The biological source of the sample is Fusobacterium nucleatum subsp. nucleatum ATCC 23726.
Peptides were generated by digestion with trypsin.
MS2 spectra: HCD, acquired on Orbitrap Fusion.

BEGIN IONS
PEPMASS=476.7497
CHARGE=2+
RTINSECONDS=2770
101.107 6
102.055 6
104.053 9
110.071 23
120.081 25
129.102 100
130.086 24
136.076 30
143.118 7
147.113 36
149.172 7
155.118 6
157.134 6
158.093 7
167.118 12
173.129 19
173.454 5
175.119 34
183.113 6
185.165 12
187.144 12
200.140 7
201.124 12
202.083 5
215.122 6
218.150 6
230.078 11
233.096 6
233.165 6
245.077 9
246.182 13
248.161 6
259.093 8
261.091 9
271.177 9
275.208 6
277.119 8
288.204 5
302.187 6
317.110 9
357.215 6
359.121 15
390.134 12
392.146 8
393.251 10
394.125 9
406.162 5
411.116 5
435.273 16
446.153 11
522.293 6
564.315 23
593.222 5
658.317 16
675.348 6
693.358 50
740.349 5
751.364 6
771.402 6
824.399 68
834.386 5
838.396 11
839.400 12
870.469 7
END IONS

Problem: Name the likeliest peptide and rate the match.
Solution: KMEEFIR
Probability correct: 99%

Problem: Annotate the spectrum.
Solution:
  824.399 y6
  693.358 y5
  175.119 y1
  120.081 Imm-F
  564.315 y4
  435.273 y3
  390.134 MEE internal
  271.177 y2-NH3
  104.053 Imm-M
  158.093 y1-NH3
  675.348 y5-H2O
  102.055 Imm-E
  101.107 a1
  406.162 EEF internal
  288.204 y2
Likely interfering peptide: LSNDEFVK [z=2] - y1 147.113, b2 201.124, y2 246.182, y3 393.251, y4 522.293, y6 751.364, y7 838.396